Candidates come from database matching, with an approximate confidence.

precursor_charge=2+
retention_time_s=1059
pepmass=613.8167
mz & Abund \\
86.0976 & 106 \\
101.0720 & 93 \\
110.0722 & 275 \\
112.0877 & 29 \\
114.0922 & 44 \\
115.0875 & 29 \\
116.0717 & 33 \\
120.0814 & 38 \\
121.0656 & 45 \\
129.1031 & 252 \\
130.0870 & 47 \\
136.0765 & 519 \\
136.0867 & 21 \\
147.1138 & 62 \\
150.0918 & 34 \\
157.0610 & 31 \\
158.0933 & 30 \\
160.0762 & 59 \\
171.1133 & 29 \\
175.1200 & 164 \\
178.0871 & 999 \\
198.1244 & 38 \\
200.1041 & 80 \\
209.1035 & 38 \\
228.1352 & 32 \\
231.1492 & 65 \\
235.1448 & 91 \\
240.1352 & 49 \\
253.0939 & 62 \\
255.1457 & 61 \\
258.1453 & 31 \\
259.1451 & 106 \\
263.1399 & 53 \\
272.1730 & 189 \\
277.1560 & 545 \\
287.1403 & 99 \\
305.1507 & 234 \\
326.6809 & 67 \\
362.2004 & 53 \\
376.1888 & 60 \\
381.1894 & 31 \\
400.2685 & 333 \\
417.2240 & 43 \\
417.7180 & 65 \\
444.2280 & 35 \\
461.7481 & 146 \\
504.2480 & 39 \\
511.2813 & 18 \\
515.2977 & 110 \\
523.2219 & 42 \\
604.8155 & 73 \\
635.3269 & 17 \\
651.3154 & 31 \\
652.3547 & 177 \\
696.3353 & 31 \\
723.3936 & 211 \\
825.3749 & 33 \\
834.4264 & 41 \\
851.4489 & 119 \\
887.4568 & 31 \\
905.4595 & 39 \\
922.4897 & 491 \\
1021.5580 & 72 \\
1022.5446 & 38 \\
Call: [+42.0106]-YVAQAHDKPR
Match confidence: 0.85
Chemical formula: C54H83N17O16 | Monoisotopic mass: 1225.6204 Da | Error: -1.2 ppm | Backbone bonds with an ion: 9 of 9 | From protein: Heat shock protein 75 kDa, mitochondrial (TRAP1, Q12931) | Residues: 317-326 | Measured neutral mass: 1225.619 Da | Order not shown by the fragments: none
Interpreted peaks:
175.1200 y1
272.1730 y2
400.2685 y3
515.2977 y4
652.3547 y5
326.6809 y5 2+
723.3936 y6
362.2004 y6 2+
851.4489 y7
922.4897 y8
461.7481 y8 2+
1021.5580 y9
511.2813 y9 2+
305.1507 b2
376.1888 b3
504.2480 b4
158.0933 y1-NH3
255.1457 y2-NH3
635.3269 y5-NH3
834.4264 y7-NH3
417.2240 y7-H2O 2+
417.7180 y7-NH3 2+
905.4595 y8-NH3
287.1403 b2-H2O
178.0871 a1
277.1560 a2
604.8155 p-H2O 2+
171.1133 internal VA
200.1041 internal AQ
209.1035 internal AH
253.0939 internal HD
381.1894 internal HDK
101.0720 imm(Q)
110.0722 imm(H)
112.0877 imm(R-NH3)
136.0765 imm(Y)

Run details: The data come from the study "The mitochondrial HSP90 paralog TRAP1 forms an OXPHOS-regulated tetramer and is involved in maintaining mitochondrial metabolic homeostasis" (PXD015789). The sample was sourced from Homo sapiens. The sample: strain: HEK293T; material: mitochondrial lysate pull-down; treatment: bait: TRAP1 wild type. The protease here was trypsin. Spectra were recorded on Q Exactive using HCD fragmentation.